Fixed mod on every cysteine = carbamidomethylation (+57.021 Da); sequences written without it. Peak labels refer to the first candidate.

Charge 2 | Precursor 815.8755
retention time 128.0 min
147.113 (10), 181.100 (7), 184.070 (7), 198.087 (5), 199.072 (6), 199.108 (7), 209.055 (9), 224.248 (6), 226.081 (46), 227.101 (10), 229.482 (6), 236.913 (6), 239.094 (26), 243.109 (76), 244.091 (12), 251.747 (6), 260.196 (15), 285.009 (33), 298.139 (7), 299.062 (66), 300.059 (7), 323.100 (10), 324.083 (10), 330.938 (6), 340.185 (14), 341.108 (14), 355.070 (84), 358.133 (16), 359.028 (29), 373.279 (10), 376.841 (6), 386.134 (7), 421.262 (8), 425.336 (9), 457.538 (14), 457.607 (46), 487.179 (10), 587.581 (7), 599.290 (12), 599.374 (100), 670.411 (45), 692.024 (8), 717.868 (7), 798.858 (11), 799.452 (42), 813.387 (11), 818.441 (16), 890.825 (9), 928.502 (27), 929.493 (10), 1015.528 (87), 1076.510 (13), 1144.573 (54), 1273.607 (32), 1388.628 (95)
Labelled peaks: 599.374 = y(5), 1388.628 = y(12), 1015.528 = y(9), 243.109 = b(2), 1144.573 = y(10), 226.081 = b(2)-NH3, 670.411 = y(6), 799.452 = y(7), 1273.607 = y(11), 928.502 = y(8), 358.133 = b(3), 260.196 = y(2), 340.185 = internal PEL, 341.108 = b(3)-NH3, 244.091 = internal QD, 373.279 = y(3), 147.113 = y(1), 487.179 = b(4), 227.101 = internal PE, 298.139 = internal EAP, 199.108 = internal PE-CO
Best candidate: NQDEESQ(deam)EAPELLK
Estimated probability: 99%
PTMs: deamidation on Q7 | Formula: C67H107N17O30 | Calculated mass: 1629.7370 Da | Error: -0.3 ppm | Backbone bonds with an ion: 11 of 13 | Species: Homo sapiens

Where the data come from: This one is from Homo sapiens. Sample conditions: strain: U2OS; material: whole cell lysate; method: SILAC (light vs heavy arginine), Q Exactive Top10 DDA. The digest was prepared with trypsin. For these spectra the fragmentation method was HCD.